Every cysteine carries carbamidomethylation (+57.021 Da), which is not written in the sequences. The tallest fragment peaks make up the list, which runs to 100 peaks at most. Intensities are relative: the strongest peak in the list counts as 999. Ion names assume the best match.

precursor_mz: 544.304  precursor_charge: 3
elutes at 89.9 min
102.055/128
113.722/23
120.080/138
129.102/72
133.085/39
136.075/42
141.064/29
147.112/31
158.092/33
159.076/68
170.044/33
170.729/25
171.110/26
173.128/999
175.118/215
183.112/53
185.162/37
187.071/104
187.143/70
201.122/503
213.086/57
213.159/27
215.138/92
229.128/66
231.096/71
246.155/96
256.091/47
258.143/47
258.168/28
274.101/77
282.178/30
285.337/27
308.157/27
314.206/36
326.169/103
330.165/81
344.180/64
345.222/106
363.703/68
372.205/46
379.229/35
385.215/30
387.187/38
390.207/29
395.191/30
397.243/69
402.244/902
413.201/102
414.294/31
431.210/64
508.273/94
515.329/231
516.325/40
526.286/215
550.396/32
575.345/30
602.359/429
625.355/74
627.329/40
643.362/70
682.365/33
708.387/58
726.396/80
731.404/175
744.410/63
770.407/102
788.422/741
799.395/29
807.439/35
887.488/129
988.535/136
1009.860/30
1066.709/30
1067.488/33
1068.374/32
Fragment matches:
y1 +R 175.12
y2 +A 246.16
y3 +V 345.22
y4 +G 402.24
y5 +L 515.33
y5²⁺ 258.17
y6 +S 602.36
y7 +E 731.40
y8 +G 788.42
y9 +V 887.49
y10 +T 988.54
b2 +SL 201.12
b3 +E 330.17
b4 +T 431.21
b6 +LV 643.36
b7 +T 744.41
y1-NH3 158.09
y2-NH3 229.13
y4-NH3 385.22
y8-H2O 770.41
b2-H2O 183.11
b4-H2O 413.20
b5-H2O 526.29
b6-H2O 625.36
b7-H2O 726.40
a2 173.13
int. GE-CO 159.08
int. LG 171.11
int. LV-CO 185.16
int. GE 187.07
int. TL-CO 187.14
int. ET-H2O 213.09
int. LV 213.16
int. TL 215.14
int. ET 231.10
int. GES-H2O 256.09
int. TVG 258.14
int. GES 274.10
int. TLV 314.21
int. LET-H2O 326.17
int. LET 344.18
int. TVGE 387.19
immonium E 102.06
Likeliest peptide: SLETLVTVGESLGVAR
Confidence: near certain, 99%
Chemical formula: C70H123N19O25
Monoisotopic mass: 1629.8938 Da
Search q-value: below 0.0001
Observed mass: 1629.890 Da
Order not fixed by the main ion series: S1-L2, L5-V6

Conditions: Sampled organism(s): Marchantia polymorpha. Conditions of this sample: run type: fraction series; material: thallus with rhizoids; pooled conditions: Tak-1, Tak-2, Mpfer-1, Mpmri-1; extract: strong cation exchange fractionation; fraction: SCX fraction 8. Peptides were produced with trypsin as the protease. The instrument in this experiment was Q Exactive Plus; ions were fragmented by HCD.